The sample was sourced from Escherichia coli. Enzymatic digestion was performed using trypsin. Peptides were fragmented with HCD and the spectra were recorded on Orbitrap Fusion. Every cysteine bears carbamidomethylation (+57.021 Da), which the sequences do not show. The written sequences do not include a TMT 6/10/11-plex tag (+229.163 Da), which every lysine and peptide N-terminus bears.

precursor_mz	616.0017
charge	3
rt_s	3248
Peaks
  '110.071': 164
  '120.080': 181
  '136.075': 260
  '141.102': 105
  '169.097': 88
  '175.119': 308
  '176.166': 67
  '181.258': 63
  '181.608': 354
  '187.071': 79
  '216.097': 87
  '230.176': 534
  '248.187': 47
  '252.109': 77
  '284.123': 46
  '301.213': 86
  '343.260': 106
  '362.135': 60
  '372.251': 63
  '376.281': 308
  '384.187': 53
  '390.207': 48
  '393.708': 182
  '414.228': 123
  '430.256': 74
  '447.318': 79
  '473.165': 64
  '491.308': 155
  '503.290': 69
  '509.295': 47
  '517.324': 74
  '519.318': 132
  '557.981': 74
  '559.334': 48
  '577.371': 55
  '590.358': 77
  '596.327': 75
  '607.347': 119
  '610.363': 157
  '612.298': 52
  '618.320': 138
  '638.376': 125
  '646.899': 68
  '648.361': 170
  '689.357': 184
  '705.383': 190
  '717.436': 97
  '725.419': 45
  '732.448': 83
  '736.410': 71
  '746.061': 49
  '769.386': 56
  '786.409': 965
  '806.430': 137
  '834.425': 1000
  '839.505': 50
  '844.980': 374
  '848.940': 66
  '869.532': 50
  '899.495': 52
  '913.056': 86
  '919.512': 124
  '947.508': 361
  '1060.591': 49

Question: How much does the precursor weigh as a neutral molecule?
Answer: 1844.983 Da, calculated as (m/z − 1.00728) × 3.

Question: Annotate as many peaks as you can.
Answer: 175.119 y1, 618.320 y5, 689.357 y6, 786.409 y7, 393.708 y7^2, 899.495 y8, 301.213 b1, 372.251 b2, 519.318 b3, 648.361 b4, 705.383 b5, 834.425 b6, 947.508 b7, 1060.591 b8, 769.386 y7-NH3, 806.430 a6, 919.512 a7, 141.102 PA-CO internal, 169.097 PA internal, 187.071 EG internal, 216.097 SQ internal, 384.187 PASQ internal, 612.298 PASQID internal, 120.080 Imm-F

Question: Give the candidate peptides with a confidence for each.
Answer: AAFEGELIPASQIDR
Certainty: very high, 99%

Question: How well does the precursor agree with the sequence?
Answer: Since the calculated m/z is 616.0018, the error works out to -0.1 ppm.

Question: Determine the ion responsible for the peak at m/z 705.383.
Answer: Peak at m/z 705.383, assigned b5: the first 5 residues (AAFEG), charge 1+.

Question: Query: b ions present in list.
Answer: b1, b2, b3, b4, b5, b6, b7 and b8.

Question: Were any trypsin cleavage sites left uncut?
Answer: No site was missed.